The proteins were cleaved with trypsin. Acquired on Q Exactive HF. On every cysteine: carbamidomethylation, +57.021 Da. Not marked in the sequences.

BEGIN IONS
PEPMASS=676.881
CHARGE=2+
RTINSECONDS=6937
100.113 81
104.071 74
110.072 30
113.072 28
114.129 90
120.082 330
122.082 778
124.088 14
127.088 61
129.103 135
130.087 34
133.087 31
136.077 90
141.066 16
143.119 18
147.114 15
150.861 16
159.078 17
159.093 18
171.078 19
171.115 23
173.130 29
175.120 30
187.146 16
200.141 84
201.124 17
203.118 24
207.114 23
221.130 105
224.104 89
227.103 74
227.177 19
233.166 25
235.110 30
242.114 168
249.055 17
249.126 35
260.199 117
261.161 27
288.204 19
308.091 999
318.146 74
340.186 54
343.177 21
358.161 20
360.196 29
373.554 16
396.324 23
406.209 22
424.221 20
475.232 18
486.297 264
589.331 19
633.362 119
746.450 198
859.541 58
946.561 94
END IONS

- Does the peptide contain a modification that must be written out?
  The answer is no.

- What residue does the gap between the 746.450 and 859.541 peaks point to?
  The step is 113.091; leucine or isoleucine (L/I) has residue mass 113.084 and matches it.

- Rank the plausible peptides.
    ASTFSIIFPELK (near certain, 99%)

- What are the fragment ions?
  147.114 -> y1, 260.199 -> y2, 486.297 -> y4, 633.362 -> y5, 746.450 -> y6, 859.541 -> y7, 946.561 -> y8, 159.078 -> b2, 129.103 -> y1-H2O, 130.087 -> y1-NH3, 589.331 -> y10-NH3++, 141.066 -> b2-H2O, 242.114 -> b3-H2O, 340.186 -> internal-PEL, 120.082 -> imm. F

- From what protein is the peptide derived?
  Putative glutathione s-transferase (A0A4D5RNC7, Ixodes scapularis), residues 168 to 179 (other genes whose proteins hold it: 1).

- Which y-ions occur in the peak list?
  y1, y2, y4, y5, y6, y7 and y8.